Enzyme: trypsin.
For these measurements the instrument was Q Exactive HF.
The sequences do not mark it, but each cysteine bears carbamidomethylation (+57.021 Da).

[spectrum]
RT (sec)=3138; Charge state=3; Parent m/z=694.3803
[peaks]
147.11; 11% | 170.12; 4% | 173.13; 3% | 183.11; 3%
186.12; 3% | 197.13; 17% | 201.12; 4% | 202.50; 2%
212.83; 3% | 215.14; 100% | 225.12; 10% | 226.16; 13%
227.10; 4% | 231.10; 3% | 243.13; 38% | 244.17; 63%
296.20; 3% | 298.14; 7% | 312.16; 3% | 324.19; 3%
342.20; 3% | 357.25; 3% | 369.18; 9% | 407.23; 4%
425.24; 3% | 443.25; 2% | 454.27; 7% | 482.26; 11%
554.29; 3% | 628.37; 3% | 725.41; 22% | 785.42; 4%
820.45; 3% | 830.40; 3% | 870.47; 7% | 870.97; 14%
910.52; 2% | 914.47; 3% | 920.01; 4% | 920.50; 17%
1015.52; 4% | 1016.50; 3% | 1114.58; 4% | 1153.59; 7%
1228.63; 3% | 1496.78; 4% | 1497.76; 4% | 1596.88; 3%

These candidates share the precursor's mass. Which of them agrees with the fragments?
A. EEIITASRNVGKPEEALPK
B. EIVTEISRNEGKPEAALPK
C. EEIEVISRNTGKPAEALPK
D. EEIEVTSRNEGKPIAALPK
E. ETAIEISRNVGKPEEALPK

B fits best. Matched b and y fragment ions: 4 for A, 12 for B, 7 for C, 3 for D and 4 for E.

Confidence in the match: 99%
Peak labels:
ion	m/z
y1+	147.11
VT-CO internal	173.13
VT-H2O internal	183.11
GK internal	186.12
VT internal	201.12
a2+	215.14
b2-H2O+	225.12
y2-H2O+	226.16
PE internal	227.10
TE internal	231.10
b2+	243.13
y2+	244.17
PEA internal	298.14
b3-H2O+	324.19
b3+	342.20
y3+	357.25
PEAA internal	369.18
b4-H2O+	425.24
b4+	443.25
PEAAL internal	482.26
b5-H2O+	554.29
y6+	628.37
y7+	725.41
y16++	870.47
y16++ 13C	870.97
y9+	910.52
y17++	920.01
b10-H2O+	1153.59
b11+	1228.63